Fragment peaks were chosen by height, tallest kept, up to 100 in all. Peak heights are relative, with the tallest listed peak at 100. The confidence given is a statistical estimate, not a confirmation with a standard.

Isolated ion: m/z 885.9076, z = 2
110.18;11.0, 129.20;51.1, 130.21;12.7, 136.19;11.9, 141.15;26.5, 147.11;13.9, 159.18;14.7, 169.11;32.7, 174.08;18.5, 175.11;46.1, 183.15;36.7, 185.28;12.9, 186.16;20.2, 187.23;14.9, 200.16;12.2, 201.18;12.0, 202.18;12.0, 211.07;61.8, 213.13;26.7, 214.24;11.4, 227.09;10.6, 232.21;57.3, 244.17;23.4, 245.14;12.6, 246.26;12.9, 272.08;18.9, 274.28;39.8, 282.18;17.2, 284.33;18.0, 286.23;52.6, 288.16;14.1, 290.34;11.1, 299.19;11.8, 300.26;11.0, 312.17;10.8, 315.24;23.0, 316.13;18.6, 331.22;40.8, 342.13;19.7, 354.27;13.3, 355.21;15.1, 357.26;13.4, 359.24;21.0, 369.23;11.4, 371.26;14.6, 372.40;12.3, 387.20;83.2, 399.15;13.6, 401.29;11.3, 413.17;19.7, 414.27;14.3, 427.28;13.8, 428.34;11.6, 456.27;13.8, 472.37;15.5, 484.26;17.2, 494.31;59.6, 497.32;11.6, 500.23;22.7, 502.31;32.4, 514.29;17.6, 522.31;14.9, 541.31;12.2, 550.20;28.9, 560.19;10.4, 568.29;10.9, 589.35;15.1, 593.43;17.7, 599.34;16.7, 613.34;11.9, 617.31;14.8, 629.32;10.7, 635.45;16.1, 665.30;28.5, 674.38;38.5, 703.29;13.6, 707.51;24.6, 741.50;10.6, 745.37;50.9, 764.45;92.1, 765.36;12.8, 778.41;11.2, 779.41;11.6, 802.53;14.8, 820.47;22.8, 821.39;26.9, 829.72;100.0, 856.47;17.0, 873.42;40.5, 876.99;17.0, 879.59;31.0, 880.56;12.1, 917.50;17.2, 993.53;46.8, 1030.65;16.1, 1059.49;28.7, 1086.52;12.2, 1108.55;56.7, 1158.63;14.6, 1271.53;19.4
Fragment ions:
y(1)	175.11
y(2)	232.21
y(3)	331.22
y(4)	494.31
y(5)	593.43
y(6)	707.51
y(7)	764.45
y(8)	879.59
y(9)	993.53
y(9)++	497.32
y(10)	1108.55
y(11)	1271.53
y(12)++	745.37
y(14)++	829.72
b(2)	211.07
b(3)	282.18
b(4)	500.23
b(6)	778.41
a(2)	183.15
a(4)	472.37
a(5)	635.45
parent-H2O++	876.99
immonium Y	136.19
y(7) 13C	765.36
y(8) 13C	880.56
Candidates, best first:
1) IPAW[Dioxidation]YDNDGNVYVGR, probability 0.90
PTMs: dioxidation on W4; Molecular formula: C79H111N21O26; Backbone bonds with an ion: 14 of 14; Stretches of unproven order: none

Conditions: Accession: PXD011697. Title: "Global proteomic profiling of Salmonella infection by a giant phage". The specimen is from Salmonella phage SPN3US. Sample details: material: cells; medium: M9CA medium with glucose. Enzyme used for proteolysis: trypsin. Tandem mass spectra were obtained on Orbitrap Fusion Lumos. Fragment m/z values are accurate only to about 0.5.